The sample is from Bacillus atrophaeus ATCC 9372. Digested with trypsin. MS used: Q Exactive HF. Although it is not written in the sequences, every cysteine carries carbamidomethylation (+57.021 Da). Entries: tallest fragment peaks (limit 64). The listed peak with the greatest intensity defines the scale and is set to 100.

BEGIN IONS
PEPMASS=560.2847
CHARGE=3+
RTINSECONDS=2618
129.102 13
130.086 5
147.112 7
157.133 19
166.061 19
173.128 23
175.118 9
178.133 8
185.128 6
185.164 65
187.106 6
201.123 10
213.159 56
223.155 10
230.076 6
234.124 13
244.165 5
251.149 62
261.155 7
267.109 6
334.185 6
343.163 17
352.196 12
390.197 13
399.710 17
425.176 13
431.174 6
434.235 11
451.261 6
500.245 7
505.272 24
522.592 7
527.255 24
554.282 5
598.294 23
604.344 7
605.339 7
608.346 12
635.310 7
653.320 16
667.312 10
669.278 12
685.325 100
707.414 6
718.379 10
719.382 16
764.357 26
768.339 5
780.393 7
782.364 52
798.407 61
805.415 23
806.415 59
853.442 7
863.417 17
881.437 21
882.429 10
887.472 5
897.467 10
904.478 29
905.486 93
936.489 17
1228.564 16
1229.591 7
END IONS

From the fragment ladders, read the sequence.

Given a precursor m/z of 560.2847 and a charge of 3+, the neutral mass equals 1677.832 Da.

y-ion ladder, read starting at the C-terminus, from H2O plus a proton (19.018):
y1 147.112: +128.094 = K
y(n) 261.155: +114.043 = perhaps N, or G + G
y(n) 390.197: +129.042 = E
y(n) 527.255: +137.058 = H
y(n) 598.294: +71.039 = A
y(n) 685.325: +87.031 = S
y(n) 798.407: +113.082 = L/I
y(n) 897.467: +99.060 = V
y(n) 1228.564: +331.097 = an unassigned stretch
From the final y ion to the whole peptide (MH+): 450.28 = an unassigned stretch

Reading the b ions from the N-terminus, with a proton (1.007) as the start:
b2 251.149: +250.142 = a gap that may be H + L/I (this step gives no order)
b3 352.196: +101.047 = T
b4 451.261: +99.065 = V
b6 653.320: +202.059 = a gap that may be A + M, or D + S (this step gives no order)
b7 782.364: +129.044 = E
b8 881.437: +99.073 = V

Result: [gap 250.142]TV[gap 202.059]EVLSAHE[gap 114.043]K, incomplete where a mass is shown. L = Leu or Ile.

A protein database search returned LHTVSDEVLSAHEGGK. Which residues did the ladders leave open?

- LH: calculated 250.143, observed 250.142
- SD: calculated 202.059, observed 202.059
- GG: calculated 114.043, observed 114.043
Whole peptide: calculated 1677.832 Da, measured 1677.832.

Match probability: 0.99
Ion assignments:
- 685.325: y7
- 251.149: b2
- 798.407: y8
- 782.364: b7
- 764.357: b7-H2O
- 527.255: y5
- 173.128: internal TV-CO
- 598.294: y6
- 881.437: b8
- 343.163: y7²⁺
- 399.710: y8²⁺
- 863.417: b8-H2O
- 1228.564: y12
- 653.320: b6
- 425.176: internal SAHE
- 390.197: y4
- 129.102: y1-H2O
- 352.196: b3
- 897.467: y9
- 223.155: a2
- 667.312: y7-H2O
- 201.123: internal TV
- 147.112: y1
- 261.155: y3
- 853.442: a8
- 635.310: b6-H2O
- 780.393: y8-H2O
- 522.592: y15³⁺
- 187.106: y2-NH3
- 451.261: b4
- 334.185: b3-H2O
- 431.174: internal VSDE
- 267.109: internal HE
- 554.282: parent-H2O³⁺
- 130.086: y1-NH3
Likely interfering peptide: VIVSNVAGTTR [z=2] - y1 175.118, b2 213.159, y4 434.235, y5 505.272, y7 718.379, y8 805.415, y9 904.478